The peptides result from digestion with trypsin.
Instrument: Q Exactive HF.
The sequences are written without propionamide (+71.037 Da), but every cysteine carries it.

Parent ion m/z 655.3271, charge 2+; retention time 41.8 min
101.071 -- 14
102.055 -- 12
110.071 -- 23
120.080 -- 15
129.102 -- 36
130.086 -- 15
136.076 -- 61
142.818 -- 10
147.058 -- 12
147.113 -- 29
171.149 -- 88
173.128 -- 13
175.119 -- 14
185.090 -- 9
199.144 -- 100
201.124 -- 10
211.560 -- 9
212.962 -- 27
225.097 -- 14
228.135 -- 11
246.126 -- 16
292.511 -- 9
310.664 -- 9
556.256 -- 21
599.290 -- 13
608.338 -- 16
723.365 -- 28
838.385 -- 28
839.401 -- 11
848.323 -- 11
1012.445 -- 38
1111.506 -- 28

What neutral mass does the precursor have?
With 1.00728 as the proton mass, (m/z − 1.00728) × 2 = 1308.640 Da.

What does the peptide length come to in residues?
Residue count: 12.

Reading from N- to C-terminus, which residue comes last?
Lysine (K).

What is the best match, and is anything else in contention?
#1 VVVCDN[Deamidated]GTGFVK: 0.99

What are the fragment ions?
199.144  b2
171.149  a2
1012.445  y9
129.102  y1-H2O
147.113  y1
1111.506  y10
838.385  y8
723.365  y7
556.256  y10++
608.338  y6
130.086  y1-NH3
120.080  immonium F

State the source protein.
Actin-related protein 2 (ACTR2, A7MB62), residues 8 to 19.

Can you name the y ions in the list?
y1, y6, y7, y8, y9 and y10.

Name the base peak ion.
It is b2 at m/z 199.144: the first 2 residues (VV), charge 1+.

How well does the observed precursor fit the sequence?
The deviation from the calculated m/z of 655.3265 is +1.0 ppm.